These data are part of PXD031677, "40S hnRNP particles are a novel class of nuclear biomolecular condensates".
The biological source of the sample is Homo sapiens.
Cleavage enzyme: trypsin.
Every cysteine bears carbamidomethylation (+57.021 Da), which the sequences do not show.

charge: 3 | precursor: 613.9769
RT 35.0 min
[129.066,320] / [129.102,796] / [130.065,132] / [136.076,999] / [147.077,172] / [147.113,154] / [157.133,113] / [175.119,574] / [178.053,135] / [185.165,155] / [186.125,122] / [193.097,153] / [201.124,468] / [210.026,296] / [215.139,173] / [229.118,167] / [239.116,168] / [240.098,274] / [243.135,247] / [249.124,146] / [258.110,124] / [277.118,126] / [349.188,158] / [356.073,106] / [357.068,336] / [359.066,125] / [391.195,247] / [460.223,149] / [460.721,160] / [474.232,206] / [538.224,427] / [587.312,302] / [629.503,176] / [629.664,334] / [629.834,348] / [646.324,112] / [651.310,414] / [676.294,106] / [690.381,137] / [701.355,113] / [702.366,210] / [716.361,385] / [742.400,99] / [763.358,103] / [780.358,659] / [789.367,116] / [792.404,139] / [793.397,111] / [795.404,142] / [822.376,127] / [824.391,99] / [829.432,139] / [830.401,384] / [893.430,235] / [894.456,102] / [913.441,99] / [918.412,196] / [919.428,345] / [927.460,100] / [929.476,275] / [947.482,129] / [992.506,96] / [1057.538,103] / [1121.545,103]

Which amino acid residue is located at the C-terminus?
Arginine (R).

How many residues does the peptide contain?
15 residues.

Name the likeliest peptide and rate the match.
1. EQYGKIEVIEIM[Oxidation]TDR | high

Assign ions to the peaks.
175.119  y1
391.195  y3
538.224  y4
651.310  y5
780.358  y6
893.430  y7
992.506  y8
1121.545  y9
258.110  b2
947.482  b8
474.232  y4-CH4SO
587.312  y5-CH4SO
240.098  b2-H2O
701.355  b6-H2O
830.401  b7-H2O
929.476  b8-H2O
716.361  b12-H2O++
824.391  b14-H2O++
349.188  int. YGK
136.076  immonium Y

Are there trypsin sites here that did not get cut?
1 left uncut: after K5.

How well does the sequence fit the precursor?
By calculation the m/z is 613.9767, which means an error of +0.2 ppm.

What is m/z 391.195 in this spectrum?
m/z 391.195 = y3; the last 3 residues (TDR), charge 1+.

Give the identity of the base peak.
The ion at m/z 136.076 is immonium Y, corresponding to the immonium ion of tyrosine.